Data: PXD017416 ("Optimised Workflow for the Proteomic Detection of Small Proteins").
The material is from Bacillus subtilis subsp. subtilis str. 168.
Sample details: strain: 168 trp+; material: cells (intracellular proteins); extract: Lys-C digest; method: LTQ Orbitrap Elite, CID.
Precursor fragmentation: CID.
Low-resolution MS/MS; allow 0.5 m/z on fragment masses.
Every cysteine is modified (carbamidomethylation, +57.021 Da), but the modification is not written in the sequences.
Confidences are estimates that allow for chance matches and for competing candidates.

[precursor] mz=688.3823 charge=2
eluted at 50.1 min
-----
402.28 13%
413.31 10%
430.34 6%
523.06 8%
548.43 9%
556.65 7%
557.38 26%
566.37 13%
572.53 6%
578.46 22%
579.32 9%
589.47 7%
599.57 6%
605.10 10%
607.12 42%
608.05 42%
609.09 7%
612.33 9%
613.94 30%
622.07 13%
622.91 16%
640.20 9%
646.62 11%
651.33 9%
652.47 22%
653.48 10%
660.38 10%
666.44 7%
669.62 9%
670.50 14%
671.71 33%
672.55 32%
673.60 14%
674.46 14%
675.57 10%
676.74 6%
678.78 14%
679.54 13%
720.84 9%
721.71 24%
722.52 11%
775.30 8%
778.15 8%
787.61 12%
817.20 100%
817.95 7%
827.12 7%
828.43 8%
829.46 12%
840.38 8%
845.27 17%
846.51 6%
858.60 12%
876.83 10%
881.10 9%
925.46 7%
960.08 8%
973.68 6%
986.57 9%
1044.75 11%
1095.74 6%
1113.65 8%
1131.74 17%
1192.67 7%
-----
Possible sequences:
* EFLQAIDRASLL (prob. 99%)
Molecular formula: C62H102N16O19; Calculated mass: 1374.7507 Da; Intensity explained: 21%; Cleavages seen: 7 of 11; Species: Bacillus subtilis; Neutral mass: 1374.750 Da; Order taken from the database: E1-L3, I6-D7
Assignments:
| m/z | ion |
|---|---|
| 787.61 | y7 |
| 858.60 | y8 |
| 986.57 | y9 |
| 589.47 | b5 |
| 817.20 | b7 |
| 973.68 | b8 |
| 1044.75 | b9 |
| 1131.74 | b10 |
| 572.53 | b5-NH3 |
| 1113.65 | b10-H2O |